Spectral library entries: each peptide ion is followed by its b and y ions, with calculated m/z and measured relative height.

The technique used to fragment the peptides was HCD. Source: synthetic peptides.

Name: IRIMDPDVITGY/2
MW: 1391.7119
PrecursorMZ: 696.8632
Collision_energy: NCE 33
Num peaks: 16
182.081 47 y(1)
239.103 36 y(2)
270.192 2 b(2)
340.150 28 y(3)
421.215 7 b(7)^2+
453.234 4 y(4)
470.750 12 b(8)^2+
514.317 6 b(4)
527.292 2 b(9)^2+
577.816 12 b(10)^2+
629.344 74 b(5)
841.424 100 b(7)
940.492 99 b(8)
1053.576 42 b(9)
1154.624 6 b(10)
1211.645 5 b(11)

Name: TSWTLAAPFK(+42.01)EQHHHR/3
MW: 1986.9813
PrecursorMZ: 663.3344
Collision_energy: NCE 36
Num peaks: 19
175.119 30 y(1)
189.087 11 b(2)
312.178 34 y(2)
375.166 3 b(3)
449.237 22 y(3)
507.255 10 y(7)^2+
580.789 7 y(8)^2+
586.296 22 y(4)
629.315 100 y(9)^2+
664.834 38 y(10)^2+
700.353 31 y(11)^2+
714.354 17 y(5)
756.895 13 y(12)^2+
807.418 3 y(13)^2+
843.397 16 y(6)
1013.502 15 y(7)
1160.571 12 y(8)
1257.624 48 y(9)
1328.661 4 y(10)

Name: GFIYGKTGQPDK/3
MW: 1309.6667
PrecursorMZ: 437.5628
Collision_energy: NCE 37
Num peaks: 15
147.113 28 y(1)
205.097 24 b(2)
244.129 5 y(4)^2+
262.140 22 y(2)
318.181 2 b(3)
359.193 100 y(3)
387.211 8 y(7)^2+
415.722 10 y(8)^2+
487.251 1 y(4)
497.254 15 y(9)^2+
544.273 19 y(5)
645.320 53 y(6)
773.415 7 y(7)
830.437 31 y(8)
993.500 8 y(9)

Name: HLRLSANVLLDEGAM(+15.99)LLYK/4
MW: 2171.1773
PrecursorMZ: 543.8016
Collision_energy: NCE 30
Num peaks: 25
147.113 9 y(1)
251.150 1 b(2)
310.176 13 y(2)
342.193 3 y(5)^2+
377.712 1 y(6)^2+
396.727 36 b(7)^2+
423.260 7 y(3)
446.262 100 b(8)^2+
502.804 42 b(9)^2+
536.344 8 y(4)
559.346 8 b(10)^2+
616.859 23 b(11)^2+
678.405 1 b(6)
681.380 3 b(12)^2+
683.380 11 y(5)
709.891 8 b(13)^2+
745.410 6 b(14)^2+
754.417 6 y(6)
792.448 12 b(7)
811.438 22 y(7)
818.927 5 b(15)^2+
891.516 14 b(8)
940.481 6 y(8)
1004.600 6 b(9)
1055.508 8 y(9)

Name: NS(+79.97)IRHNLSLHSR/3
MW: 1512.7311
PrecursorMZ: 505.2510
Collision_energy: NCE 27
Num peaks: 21
175.119 10 y(1)
200.109 6 y(3)^2+
256.651 5 y(4)^2+
262.151 10 y(2)
282.049 2 b(2)
300.167 7 y(5)^2+
356.709 5 y(6)^2+
399.210 33 y(3)
401.671 8 b(6)^2+
413.730 11 y(7)^2+
482.260 6 y(8)^2+
501.729 3 b(8)^2+
512.294 38 y(4)
558.271 1 b(9)^2+
560.310 12 y(9)^2+
599.326 100 y(5)
616.852 13 y(10)^2+
688.293 1 b(5)
700.351 3 y(11)^2+
712.410 13 y(6)
826.453 4 y(7)

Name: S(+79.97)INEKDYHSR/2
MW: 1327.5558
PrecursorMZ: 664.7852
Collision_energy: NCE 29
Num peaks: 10
175.119 19 y(1)
262.151 16 y(2)
399.210 25 y(3)
524.744 100 y(8)^2+
562.273 69 y(4)
581.286 52 y(9)^2+
677.300 72 y(5)
805.395 57 y(6)
934.438 54 y(7)
1048.481 23 y(8)